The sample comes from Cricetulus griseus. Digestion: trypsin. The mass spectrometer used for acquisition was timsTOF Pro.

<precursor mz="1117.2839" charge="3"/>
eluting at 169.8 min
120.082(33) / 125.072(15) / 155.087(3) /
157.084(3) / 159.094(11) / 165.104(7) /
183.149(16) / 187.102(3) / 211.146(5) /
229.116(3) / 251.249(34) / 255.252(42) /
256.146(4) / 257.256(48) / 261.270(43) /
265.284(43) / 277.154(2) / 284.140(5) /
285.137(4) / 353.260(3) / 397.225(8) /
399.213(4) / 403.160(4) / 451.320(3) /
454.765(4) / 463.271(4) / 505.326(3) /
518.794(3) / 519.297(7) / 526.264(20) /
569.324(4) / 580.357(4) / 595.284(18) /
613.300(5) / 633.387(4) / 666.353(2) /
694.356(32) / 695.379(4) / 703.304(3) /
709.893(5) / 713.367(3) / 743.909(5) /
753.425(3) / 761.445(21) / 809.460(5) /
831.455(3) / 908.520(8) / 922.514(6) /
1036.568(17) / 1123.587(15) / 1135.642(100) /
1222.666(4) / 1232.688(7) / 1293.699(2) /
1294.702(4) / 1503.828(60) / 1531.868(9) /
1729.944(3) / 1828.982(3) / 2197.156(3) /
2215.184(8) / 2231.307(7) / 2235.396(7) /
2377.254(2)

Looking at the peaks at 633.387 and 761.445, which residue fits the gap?
The peaks are 128.058 apart, matching glutamine (Q) with residue mass 128.059.

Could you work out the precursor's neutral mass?
Mass (neutral) 3348.830 Da, computed as (m/z − 1.00728) × 3.

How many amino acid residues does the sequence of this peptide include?
Length: 25 residues.

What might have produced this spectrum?
1. [TMTpro]-TVGAQFQVPWLESVPIAVSNNIDEK[TMTpro] (confidence 99%)

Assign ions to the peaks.
451.32 y1
580.36 y2
695.38 y3
922.51 y5
1123.59 y7
1222.67 y8
1293.70 y9
1503.83 y11
2215.18 y17
505.33 b2
633.39 b4
761.45 b5
908.52 b6
1036.57 b7
1135.64 b8
1232.69 b9
1531.87 b11
743.91 y11-NH3++
2197.16 y17-H2O
1729.94 b13-H2O
1828.98 b14-H2O
229.12 internal ID
256.15 internal PW-CO
284.14 internal PW
397.23 internal PWL
526.26 internal PWLE
613.30 internal PWLES
120.08 immonium F
159.09 immonium W
1294.70 y9 isotope